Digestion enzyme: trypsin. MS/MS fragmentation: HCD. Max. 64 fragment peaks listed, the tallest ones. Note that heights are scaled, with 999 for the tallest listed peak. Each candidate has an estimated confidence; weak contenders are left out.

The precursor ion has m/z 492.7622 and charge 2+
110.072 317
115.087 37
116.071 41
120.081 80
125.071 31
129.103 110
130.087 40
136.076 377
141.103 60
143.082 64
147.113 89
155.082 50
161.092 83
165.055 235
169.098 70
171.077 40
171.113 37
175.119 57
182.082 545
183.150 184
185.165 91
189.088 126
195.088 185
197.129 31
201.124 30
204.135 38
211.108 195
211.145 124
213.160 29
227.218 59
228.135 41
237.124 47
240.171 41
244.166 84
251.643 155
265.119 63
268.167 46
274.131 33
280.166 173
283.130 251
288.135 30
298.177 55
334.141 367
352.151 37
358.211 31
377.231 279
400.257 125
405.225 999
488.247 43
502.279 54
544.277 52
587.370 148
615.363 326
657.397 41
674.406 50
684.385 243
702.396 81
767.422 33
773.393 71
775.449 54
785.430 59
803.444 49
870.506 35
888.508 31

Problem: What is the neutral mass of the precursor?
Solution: From (m/z − 1.00728) × 2 we get 983.510 Da.

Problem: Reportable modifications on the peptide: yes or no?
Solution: No, none to report.

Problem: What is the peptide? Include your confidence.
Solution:
- HGPIPLSTY (99%)

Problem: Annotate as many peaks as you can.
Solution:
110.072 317 H immonium
115.087 37 unknown
116.071 41 unknown
120.081 80 unknown
125.071 31 unknown
129.103 110 unknown
130.087 40 unknown
136.076 377 Y immonium
141.103 60 unknown
143.082 64 unknown
147.113 89 unknown
155.082 50 int GP
161.092 83 int ST-CO
165.055 235 unknown
169.098 70 unknown
171.077 40 int ST-H2O
171.113 37 unknown
175.119 57 unknown
182.082 545 y_1
183.150 184 int PI-CO
185.165 91 unknown
189.088 126 int ST
195.088 185 b_2
197.129 31 unknown
201.124 30 int LS
204.135 38 unknown
211.108 195 unknown
211.145 124 int PI
213.160 29 unknown
227.218 59 unknown
228.135 41 unknown
237.124 47 unknown
240.171 41 unknown
244.166 84 unknown
251.643 155 b_5 2+
265.119 63 y_2-H2O
268.167 46 int GPI
274.131 33 b_3-H2O
280.166 173 int PLS-H2O
283.130 251 y_2
288.135 30 unknown
298.177 55 int PLS
334.141 367 unknown
352.151 37 y_3-H2O
358.211 31 unknown
377.231 279 a_4
400.257 125 unknown
405.225 999 b_4
488.247 43 unknown
502.279 54 b_5
544.277 52 unknown
587.370 148 a_6
615.363 326 b_6
657.397 41 unknown
674.406 50 unknown
684.385 243 b_7-H2O
702.396 81 b_7
767.422 33 unknown
773.393 71 unknown
775.449 54 a_8
785.430 59 b_8-H2O
803.444 49 b_8
870.506 35 unknown
888.508 31 unknown

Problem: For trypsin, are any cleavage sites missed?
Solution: It has none.